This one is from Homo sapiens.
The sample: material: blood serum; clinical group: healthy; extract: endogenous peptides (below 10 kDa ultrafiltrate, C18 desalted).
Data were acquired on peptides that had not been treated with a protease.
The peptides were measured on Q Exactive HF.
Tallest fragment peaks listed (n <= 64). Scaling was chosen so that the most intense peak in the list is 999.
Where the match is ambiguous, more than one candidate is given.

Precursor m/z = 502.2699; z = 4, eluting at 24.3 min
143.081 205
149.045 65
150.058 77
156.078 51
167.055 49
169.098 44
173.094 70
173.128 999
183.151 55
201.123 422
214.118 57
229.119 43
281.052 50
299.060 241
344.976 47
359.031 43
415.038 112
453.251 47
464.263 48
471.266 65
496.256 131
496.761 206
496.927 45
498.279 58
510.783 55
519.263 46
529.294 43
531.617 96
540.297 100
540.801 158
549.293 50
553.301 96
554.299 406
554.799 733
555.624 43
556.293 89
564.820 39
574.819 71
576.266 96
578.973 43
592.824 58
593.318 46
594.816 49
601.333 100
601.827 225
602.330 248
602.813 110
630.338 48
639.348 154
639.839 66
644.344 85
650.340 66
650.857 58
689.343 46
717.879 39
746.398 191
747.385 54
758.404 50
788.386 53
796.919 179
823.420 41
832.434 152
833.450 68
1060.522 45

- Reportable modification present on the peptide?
  Nope.

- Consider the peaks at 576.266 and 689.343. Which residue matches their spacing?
  Gap: 113.077 | Match: leucine or isoleucine (L/I) | Residue mass: 113.084

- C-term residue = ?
  Residue: glutamate (E).

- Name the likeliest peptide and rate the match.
  SIAAATGFVKKDQLGKNEE, probability 0.99

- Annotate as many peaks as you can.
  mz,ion
576.266,y5
689.343,y6
1060.522,y9
594.816,y10 2+
644.344,y11 2+
717.879,y12 2+
746.398,y13 2+
796.919,y14 2+
531.617,y14 3+
832.434,y15 2+
578.973,y16 3+
201.123,b2
788.386,y14-NH3 2+
823.420,y15-H2O 2+
554.299,b7-H2O
529.294,b11-NH3 2+
650.340,b13-H2O 2+
650.857,b13-NH3 2+
173.128,a2
143.081,int(AA)
173.094,int(AT)
214.118,int(AAA)

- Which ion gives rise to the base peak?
  The ion a2 gives the peak at m/z 173.128; it corresponds to the first 2 residues (SI), charge 1+, minus CO.

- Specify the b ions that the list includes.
  b2.